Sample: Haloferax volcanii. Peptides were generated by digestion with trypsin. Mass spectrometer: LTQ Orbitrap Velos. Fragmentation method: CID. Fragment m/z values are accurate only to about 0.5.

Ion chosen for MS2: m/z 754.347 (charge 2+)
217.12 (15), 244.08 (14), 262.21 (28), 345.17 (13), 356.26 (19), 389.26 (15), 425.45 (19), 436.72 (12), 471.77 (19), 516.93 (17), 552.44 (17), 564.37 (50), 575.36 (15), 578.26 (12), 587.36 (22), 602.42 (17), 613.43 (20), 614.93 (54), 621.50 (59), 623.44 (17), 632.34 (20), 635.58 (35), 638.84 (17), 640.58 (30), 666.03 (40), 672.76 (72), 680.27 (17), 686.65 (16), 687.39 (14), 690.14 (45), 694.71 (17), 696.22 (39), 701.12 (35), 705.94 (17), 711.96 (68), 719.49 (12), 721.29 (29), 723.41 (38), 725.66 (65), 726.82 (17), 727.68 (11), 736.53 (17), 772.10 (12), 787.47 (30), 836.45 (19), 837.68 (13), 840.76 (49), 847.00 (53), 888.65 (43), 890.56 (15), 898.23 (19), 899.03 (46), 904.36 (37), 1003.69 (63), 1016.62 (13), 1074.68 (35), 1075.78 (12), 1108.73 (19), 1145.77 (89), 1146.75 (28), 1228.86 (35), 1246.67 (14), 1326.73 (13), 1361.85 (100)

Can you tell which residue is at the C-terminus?
Glutamine, i.e. Q.

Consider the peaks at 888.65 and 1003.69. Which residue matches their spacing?
The gap equals 115.04 and corresponds to aspartate (D), which has a residue mass of 115.03.

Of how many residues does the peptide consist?
Its length is 14 residues.

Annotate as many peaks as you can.
1361.85  b13
1145.77  b11
1003.69  b9
888.65  b8
1074.68  b10
787.47  b7
1146.75  b11 M+1
262.21  y2
836.45  y8
602.42  y6-H2O
1246.67  b12
1075.78  b10 M+1

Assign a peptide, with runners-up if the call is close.
LSSRDLDTDAATDQ
Reliability: 0.99

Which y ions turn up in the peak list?
y2 and y8.